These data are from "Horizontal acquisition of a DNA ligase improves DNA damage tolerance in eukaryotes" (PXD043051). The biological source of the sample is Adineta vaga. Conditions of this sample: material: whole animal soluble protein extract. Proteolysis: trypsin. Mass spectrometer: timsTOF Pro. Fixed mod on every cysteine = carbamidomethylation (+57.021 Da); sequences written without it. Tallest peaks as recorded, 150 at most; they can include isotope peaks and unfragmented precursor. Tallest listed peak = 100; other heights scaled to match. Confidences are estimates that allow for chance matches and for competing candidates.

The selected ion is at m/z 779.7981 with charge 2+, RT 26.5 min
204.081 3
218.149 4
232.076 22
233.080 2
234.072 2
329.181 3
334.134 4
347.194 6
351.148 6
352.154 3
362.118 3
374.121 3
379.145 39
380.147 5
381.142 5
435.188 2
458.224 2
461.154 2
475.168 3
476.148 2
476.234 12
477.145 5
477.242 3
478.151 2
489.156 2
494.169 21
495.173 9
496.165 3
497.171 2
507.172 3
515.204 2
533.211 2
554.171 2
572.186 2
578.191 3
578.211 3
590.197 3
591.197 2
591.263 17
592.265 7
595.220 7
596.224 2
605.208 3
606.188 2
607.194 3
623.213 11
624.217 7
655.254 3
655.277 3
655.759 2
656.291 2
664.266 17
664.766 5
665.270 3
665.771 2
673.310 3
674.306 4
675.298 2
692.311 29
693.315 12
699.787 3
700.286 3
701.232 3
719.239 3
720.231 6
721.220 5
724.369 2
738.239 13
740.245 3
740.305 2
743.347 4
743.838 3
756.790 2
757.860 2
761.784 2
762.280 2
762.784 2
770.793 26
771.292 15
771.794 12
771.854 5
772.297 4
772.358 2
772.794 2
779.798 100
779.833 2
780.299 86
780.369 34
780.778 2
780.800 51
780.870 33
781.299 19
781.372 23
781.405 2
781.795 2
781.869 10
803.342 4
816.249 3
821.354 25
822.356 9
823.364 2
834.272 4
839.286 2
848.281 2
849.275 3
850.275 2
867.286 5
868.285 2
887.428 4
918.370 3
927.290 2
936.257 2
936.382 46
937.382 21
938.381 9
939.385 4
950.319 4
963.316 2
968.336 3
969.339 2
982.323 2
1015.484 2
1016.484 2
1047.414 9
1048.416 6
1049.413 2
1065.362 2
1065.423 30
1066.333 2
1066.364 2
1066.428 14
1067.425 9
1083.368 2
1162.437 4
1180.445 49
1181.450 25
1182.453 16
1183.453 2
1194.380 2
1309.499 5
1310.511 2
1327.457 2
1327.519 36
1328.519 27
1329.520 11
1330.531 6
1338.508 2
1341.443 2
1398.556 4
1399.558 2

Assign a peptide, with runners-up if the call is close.
CAFDEDETDEQ[Deamidated]AK [confident, 99%]

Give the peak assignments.
precursor^2 at 779.798; precursor^2 isotope at 780.299; precursor^2 2nd isotope at 780.800; y10 at 1180.445; y8 at 936.382; b3 at 379.145; y11 at 1327.519; y9 at 1065.423; y6 at 692.311; y11 isotope at 1328.519; precursor-18^2 at 770.793; y10 isotope at 1181.450; y7 at 821.354; b2 at 232.076; b4 at 494.169; y8 isotope at 937.382; precursor^2 3rd isotope at 781.299; y5 at 591.263; y11^2 at 664.266; y10 2nd isotope at 1182.453; precursor-18^2 isotope at 771.292; y9 isotope at 1066.428; b6 at 738.239; y4 at 476.234; precursor-18^2 2nd isotope at 771.794; y6 isotope at 693.315; y11 2nd isotope at 1329.520; b5 at 623.213; y9 2nd isotope at 1067.425; b4 isotope at 495.173; y9-18 at 1047.414; y8 2nd isotope at 938.381; y7 isotope at 822.356; y5 isotope at 592.265; a5 at 595.220; b5 isotope at 624.217; y3 at 347.194; y11 3rd isotope at 1330.531; b6-18 at 720.231; a3 at 351.148; y9-18 isotope at 1048.416; b3 isotope at 380.147; y11^2 isotope at 664.766; b7 at 867.286; y11-18 at 1309.499; y10-18 at 1162.437; precursor-18^2 3rd isotope at 772.297; y7-18 at 803.342; y6-18 at 674.306; y12 at 1398.556; b8-18 at 950.319; y8 3rd isotope at 939.385; y2 at 218.149; y11-18^2 at 655.254; a2 at 204.081; b8 at 968.336; y12^2 at 699.787; y4 isotope at 477.242; a3 isotope at 352.154; y12^2 isotope at 700.286; internal FDED at 507.172; y8-18 at 918.370; y11^2 2nd isotope at 665.270; internal EDET at 475.168; internal EDE at 374.121; b5-18 at 605.208; b7-18 at 849.275; y3-18 at 329.181; b7 isotope at 868.285; y11-18 isotope at 1310.511; y7 2nd isotope at 823.364; a7 at 839.286; y10 3rd isotope at 1183.453; internal DETD at 461.154; b9 at 1083.368; b8 isotope at 969.339; y11^2 3rd isotope at 665.771; a5 isotope at 596.224; b11 at 1341.443; b10-18 at 1194.380; b2 isotope at 233.080; y9-18 2nd isotope at 1049.413; y4-18 at 458.224; y12 isotope at 1399.558; b9-18 isotope at 1066.364; b7-18 isotope at 850.275; y11-18^2 isotope at 655.759; y9^2 at 533.211; b9-18 at 1065.362

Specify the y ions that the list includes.
y2, y3, y4, y5, y6, y7, y8, y9, y10, y11 and y12.